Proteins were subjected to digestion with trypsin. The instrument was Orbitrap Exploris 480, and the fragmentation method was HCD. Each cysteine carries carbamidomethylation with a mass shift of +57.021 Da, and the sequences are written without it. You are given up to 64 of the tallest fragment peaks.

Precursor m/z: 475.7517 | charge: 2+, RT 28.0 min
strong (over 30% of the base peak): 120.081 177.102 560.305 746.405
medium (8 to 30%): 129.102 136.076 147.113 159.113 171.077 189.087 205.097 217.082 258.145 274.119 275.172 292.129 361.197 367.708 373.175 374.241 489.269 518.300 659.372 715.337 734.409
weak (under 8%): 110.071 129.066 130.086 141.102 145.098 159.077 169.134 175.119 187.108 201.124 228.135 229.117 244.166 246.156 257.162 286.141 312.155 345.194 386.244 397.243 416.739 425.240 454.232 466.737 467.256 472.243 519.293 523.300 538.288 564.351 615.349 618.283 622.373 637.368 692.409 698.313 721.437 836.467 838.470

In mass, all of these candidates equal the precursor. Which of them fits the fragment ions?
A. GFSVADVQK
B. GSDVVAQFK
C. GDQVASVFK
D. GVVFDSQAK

Candidate A, GFSVADVQK.

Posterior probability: 99%
Labelled peaks: 177.10 (a2), 746.41 (y7), 560.31 (y5), 120.08 (imm F), 205.10 (b2), 659.37 (y6), 129.10 (y1-H2O), 159.11 (int(SV-CO)), 147.11 (y1), 274.12 (b3-H2O), 275.17 (y2), 489.27 (y4), 258.15 (y2-NH3), 374.24 (y3), 292.13 (b3), 373.18 (int(SVAD)), 187.11 (int(SV)), 286.14 (int(VAD)), 472.24 (y4-NH3), 130.09 (y1-NH3), 257.16 (y2-H2O), 228.14 (int(VQ))
Further peaks fit a co-eluting peptide: KIEFPPPNEEAR, 3+, precursor 476.25. Ions: 175.12 (y1), 246.16 (y2), 518.30 (b4), 615.35 (b5), 618.28 (y5), 715.34 (y6)